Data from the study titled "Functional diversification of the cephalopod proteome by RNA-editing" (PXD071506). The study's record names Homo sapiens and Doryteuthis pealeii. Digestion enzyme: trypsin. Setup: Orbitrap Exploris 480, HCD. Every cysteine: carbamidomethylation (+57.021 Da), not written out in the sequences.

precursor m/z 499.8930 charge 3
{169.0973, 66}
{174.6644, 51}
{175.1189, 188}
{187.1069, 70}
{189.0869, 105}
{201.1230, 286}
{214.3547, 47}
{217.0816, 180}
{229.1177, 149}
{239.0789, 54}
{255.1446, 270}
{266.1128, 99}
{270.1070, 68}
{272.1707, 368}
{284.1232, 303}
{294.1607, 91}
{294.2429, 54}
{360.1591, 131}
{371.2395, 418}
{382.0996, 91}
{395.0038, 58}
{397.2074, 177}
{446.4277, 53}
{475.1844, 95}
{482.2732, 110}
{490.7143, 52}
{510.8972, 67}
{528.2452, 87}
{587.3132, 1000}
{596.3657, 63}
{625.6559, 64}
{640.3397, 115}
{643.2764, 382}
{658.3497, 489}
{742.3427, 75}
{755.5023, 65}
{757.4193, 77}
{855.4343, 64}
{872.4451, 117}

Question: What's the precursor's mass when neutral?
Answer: 1496.657 Da; that is (m/z − 1.00728) times 3.

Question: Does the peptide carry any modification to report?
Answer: Yes. The peptide carries the following: phosphorylation on S1.

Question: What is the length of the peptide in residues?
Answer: The peptide has 13 residues.

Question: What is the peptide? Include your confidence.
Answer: S(+79.97)VDLMDVASEVPR (confidence 99%)

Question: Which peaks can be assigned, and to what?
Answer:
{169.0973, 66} [b2-98]
{174.6644, 51} [unknown]
{175.1189, 188} [y1]
{187.1069, 70} [unknown]
{189.0869, 105} [int. SE-28]
{201.1230, 286} [int. DL-28]
{214.3547, 47} [unknown]
{217.0816, 180} [int. SE]
{229.1177, 149} [int. DL]
{239.0789, 54} [a2]
{255.1446, 270} [y2-17]
{266.1128, 99} [unknown]
{270.1070, 68} [unknown]
{272.1707, 368} [y2]
{284.1232, 303} [b3-98]
{294.1607, 91} [y5^2+]
{294.2429, 54} [unknown]
{360.1591, 131} [int. DLM]
{371.2395, 418} [y3]
{382.0996, 91} [b3]
{395.0038, 58} [unknown]
{397.2074, 177} [b4-98]
{446.4277, 53} [unknown]
{475.1844, 95} [int. DLMD]
{482.2732, 110} [y4-18]
{490.7143, 52} [unknown]
{510.8972, 67} [unknown]
{528.2452, 87} [b5-98]
{587.3132, 1000} [y5]
{596.3657, 63} [unknown]
{625.6559, 64} [unknown]
{640.3397, 115} [y6-18]
{643.2764, 382} [b6-98]
{658.3497, 489} [y6]
{742.3427, 75} [b7-98]
{755.5023, 65} [unknown]
{757.4193, 77} [y7]
{855.4343, 64} [unknown]
{872.4451, 117} [y8]

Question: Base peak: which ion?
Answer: m/z 587.3132 is y5: the last 5 residues (SEVPR), charge 1+.

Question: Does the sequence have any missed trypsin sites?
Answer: None.